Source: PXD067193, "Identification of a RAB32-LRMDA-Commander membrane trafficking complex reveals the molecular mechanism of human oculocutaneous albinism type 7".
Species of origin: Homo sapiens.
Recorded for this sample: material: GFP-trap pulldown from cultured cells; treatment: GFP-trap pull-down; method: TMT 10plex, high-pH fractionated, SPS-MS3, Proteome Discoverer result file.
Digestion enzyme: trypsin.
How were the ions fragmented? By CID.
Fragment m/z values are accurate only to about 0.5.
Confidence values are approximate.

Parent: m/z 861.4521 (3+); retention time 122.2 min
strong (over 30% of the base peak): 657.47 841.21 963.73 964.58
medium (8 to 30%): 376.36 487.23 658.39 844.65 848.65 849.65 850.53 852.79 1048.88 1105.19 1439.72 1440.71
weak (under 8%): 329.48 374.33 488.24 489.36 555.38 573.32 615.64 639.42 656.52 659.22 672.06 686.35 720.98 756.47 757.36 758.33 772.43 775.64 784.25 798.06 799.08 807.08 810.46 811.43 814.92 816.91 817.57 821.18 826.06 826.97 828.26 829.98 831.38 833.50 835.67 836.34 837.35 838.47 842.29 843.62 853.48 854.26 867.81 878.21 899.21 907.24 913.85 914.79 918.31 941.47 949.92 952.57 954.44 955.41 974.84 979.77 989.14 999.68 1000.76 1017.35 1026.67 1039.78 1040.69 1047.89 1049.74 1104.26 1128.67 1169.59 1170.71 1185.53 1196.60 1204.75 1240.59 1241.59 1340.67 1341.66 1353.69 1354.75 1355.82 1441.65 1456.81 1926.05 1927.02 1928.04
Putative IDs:
  NVC[Carbamidomethyl]LPPEMEVALTEDQVPALK[TMT6plex] [0.99]
Modified residues: carbamidomethylation on C3 and a TMT 6/10/11-plex tag on K21 | Chemical formula: C110[13C]4H189N26[15N]O36S2 | Mass error: +0.4 ppm | Explained intensity: 54% | Cleavages seen: 14 of 20 | Species: Homo sapiens | Precursor neutral mass: 2581.334 Da | Order not fixed by the main ion series: N1-C3, P5-E7, E9-V10, P18-A19
Peak annotations: b17++ 963.73; y4 657.47; b15-H2O++ 841.21; y4 M+1 658.39; y17++ 1048.88; b15++ 849.65; b4 487.23; y18++ 1105.19; y1 376.36; b20++ 1104.26; b12 M+1 1354.75; b12 1353.69; y5 756.47; b7 810.46; b11 1240.59; y2 489.36; y7 999.68; y10++ 672.06; b10 1169.59; b4 M+1 488.24; b8 941.47; b3 374.33; b10 M+1 1170.71; b11 M+1 1241.59; b17 1926.05; b7 M+1 811.43; y8 1128.67; y4-H2O 639.42; y7 M+1 1000.76